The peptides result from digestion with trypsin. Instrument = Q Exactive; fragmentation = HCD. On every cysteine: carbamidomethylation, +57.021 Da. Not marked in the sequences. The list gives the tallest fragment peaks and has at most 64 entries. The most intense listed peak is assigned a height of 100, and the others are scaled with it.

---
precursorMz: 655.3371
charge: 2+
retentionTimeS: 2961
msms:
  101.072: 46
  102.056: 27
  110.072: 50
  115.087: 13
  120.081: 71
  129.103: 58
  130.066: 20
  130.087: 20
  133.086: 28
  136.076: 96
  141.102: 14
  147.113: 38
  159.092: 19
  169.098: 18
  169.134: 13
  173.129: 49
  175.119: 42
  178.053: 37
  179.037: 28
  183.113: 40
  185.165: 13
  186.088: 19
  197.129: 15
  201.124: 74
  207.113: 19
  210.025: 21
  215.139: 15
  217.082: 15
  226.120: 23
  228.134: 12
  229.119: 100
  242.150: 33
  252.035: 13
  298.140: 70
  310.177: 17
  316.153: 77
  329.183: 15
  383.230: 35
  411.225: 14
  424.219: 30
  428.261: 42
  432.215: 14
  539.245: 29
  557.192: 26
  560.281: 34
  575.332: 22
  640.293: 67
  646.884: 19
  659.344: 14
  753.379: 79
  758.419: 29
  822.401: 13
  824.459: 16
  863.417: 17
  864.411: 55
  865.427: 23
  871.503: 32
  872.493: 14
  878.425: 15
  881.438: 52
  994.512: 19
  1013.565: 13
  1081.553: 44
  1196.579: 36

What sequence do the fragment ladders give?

Neutral mass 1308.660 Da (precursor m/z 655.3371, 2+).

y ions, from the C-terminus, starting at water plus a proton (19.018):
y1 147.113: +128.095 = K
y2 310.177: +163.064 = Y
y3 424.219: +114.042 = N
y4 539.245: +115.026 = D
y5 640.293: +101.048 = T
y6 753.379: +113.086 = L/I
y7 881.438: +128.059 = Q
y8 994.512: +113.074 = L/I
y9 1081.553: +87.041 = S
y10 1196.579: +115.026 = D
Gap from the last y ion to MH+: 113.09 = L/I

b series, read from the N-terminus, beginning at a proton (1.007):
b2 229.119: +228.112 = possibly D + L/I, or E + V, or M + P (order not shown)
b3 316.153: +87.034 = S

matched_peptide = IDSLQLTDNYK; calculated_mass = 1308.656 Da. Note that the steps do not separate L from I.

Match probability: 99%
Identified fragments: 229.119 -> b2 | 136.076 -> imm Y | 753.379 -> y6 | 316.153 -> b3 | 201.124 -> a2 | 298.140 -> b3-H2O | 640.293 -> y5 | 129.103 -> y1-H2O | 864.411 -> y7-NH3 | 881.438 -> y7 | 101.072 -> imm Q | 1081.553 -> y9 | 147.113 -> y1 | 1196.579 -> y10 | 242.150 -> internal LQ | 424.219 -> y3 | 539.245 -> y4 | 130.087 -> y1-NH3 | 994.512 -> y8 | 863.417 -> y7-H2O | 310.177 -> y2 | 215.139 -> internal LT | 329.183 -> internal SLQ | 197.129 -> internal LT-H2O | 217.082 -> internal TD | 432.215 -> y7-H2O++ | 411.225 -> b4-H2O